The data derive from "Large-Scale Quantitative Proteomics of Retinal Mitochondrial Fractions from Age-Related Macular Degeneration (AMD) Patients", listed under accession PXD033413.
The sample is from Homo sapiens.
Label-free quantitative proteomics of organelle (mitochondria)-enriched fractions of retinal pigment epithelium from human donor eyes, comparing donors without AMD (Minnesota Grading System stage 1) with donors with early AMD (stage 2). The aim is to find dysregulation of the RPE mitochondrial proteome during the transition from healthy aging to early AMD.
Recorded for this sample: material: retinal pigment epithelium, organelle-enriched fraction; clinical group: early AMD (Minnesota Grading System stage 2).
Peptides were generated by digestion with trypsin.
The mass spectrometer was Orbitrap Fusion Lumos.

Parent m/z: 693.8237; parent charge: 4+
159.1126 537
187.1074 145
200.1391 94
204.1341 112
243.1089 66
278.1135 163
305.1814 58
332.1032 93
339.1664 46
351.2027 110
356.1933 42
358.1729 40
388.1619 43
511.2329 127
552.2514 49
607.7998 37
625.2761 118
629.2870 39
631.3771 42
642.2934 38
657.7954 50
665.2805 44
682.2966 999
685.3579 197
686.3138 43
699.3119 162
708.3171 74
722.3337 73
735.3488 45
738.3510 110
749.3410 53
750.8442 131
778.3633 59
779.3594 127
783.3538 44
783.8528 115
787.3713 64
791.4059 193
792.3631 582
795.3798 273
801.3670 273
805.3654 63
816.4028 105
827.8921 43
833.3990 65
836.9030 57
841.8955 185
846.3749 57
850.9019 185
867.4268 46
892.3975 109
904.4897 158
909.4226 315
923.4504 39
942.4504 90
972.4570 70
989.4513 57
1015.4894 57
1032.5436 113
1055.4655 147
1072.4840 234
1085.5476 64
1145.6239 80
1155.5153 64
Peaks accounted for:
mz,ion
159.1126,a2
187.1074,b2
204.1341,y2
243.1089,int NGA
278.1135,int YN
332.1032,int GNC[Carbamidomethyl]
351.2027,y3
358.1729,b4
511.2329,y4
607.7998,b12 2+
625.2761,y5
682.2966,y6
722.3337,b14 2+
738.3510,b8
750.8442,b15 2+
792.3631,b16-H2O 2+
795.3798,y7
801.3670,b16 2+
841.8955,b17-H2O 2+
850.9019,b17 2+
892.3975,y8-NH3
909.4226,y8
972.4570,b10
989.4513,b19 2+
1055.4655,y9-NH3
1072.4840,y9
1085.5476,b11
Putative peptide: SVNGATAHPHIENDGTVYNIGNC[Carbamidomethyl]FGK
Confidence: confident, 99%
Mods: carbamidomethylation on C23; Monoisotopic mass: 2771.2722 Da; Precursor error: -2.3 ppm; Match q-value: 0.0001; From protein: Retinoid isomerohydrolase (RPE65, Q16518); Residues: 173-198; Neutral mass: 2771.266 Da